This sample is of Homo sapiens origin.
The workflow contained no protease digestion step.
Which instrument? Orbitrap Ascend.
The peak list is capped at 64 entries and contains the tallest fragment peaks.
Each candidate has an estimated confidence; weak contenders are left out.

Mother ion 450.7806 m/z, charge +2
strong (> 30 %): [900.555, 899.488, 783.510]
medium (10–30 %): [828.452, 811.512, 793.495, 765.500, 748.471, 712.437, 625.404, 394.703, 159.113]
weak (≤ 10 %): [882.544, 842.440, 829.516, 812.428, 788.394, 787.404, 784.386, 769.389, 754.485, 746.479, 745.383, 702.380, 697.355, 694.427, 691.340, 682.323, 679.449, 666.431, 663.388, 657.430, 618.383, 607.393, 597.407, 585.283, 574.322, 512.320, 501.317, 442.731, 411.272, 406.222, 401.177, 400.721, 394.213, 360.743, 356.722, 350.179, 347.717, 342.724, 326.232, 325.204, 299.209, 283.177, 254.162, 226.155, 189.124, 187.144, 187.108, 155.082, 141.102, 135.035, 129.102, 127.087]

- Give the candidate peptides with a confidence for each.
  GPKKTISVA
Reliability: 99%

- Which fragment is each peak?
  189.124 → y2
618.383 → y6
746.479 → y7
155.082 → b2
283.177 → b3
411.272 → b4
512.320 → b5
625.404 → b6
712.437 → b7
356.722 → b7^2
811.512 → b8
607.393 → b6-H2O
694.427 → b7-H2O
347.717 → b7-H2O^2
793.495 → b8-H2O
127.087 → a2
597.407 → a6
783.510 → a8
900.555 → precursor

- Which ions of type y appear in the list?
  y2, y6 and y7.